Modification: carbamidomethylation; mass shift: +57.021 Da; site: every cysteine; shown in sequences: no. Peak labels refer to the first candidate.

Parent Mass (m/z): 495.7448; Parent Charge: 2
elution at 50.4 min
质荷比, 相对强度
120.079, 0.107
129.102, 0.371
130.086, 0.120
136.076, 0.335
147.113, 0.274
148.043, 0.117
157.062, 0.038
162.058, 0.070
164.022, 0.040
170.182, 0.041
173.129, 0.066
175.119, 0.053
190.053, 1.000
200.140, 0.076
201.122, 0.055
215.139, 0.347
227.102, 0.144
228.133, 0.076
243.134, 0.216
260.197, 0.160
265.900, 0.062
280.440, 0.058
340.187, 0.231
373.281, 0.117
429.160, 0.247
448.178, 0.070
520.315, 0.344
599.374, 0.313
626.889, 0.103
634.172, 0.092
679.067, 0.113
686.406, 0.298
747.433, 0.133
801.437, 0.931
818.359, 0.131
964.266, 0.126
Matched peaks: y1 +K = 147.113, y2 +L = 260.197, y3 +L = 373.281, y5 +PE = 599.374, y6 +S = 686.406, y7 +D = 801.437, b1 +[Acetyl]-M[Oxidation] = 190.053, y1-H2O = 129.102, y1-NH3 = 130.086, a1 = 162.058, int(EL-CO) = 215.139, int(PE) = 227.102, int(EL) = 243.134, int(PEL) = 340.187, int(DSPE) = 429.160
Peptide call: [Acetyl]-M[Oxidation]DSPELLK
Probability: 99%
Cleavages seen: 6 of 7 | Measured neutral mass: 989.475 Da | Order taken from the database: P4-E5

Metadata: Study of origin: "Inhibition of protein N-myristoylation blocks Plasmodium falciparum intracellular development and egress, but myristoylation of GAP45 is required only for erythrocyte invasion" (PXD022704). In terms of species, the sample is from Plasmodium falciparum 3D7. The study tests how inhibiting N-myristoyltransferase with IMP-1002 during schizogony affects protein myristoylation in synchronized blood-stage Plasmodium falciparum. Parasites were metabolically labelled with the myristic acid analogue YnMyr for 11 hours (34 to 45 hours post-invasion) in the presence of IMP-1002 or DMSO. Labelled proteins were click-tagged, enriched on neutravidin and quantified label-free, with 3 biological replicates each injected 3 times. The sample: strain: 3D7; material: schizont-stage parasites (saponin-lysed infected erythrocytes); treatment: vehicle (DMSO); time: 11 hours labelling, 34 to 45 hours post-invasion; medium: RPMI 1640 with Albumax II; extract: YnMyr-labelled proteins, neutravidin enriched. Protein cleavage by trypsin. Measurements were performed with Q Exactive as the instrument.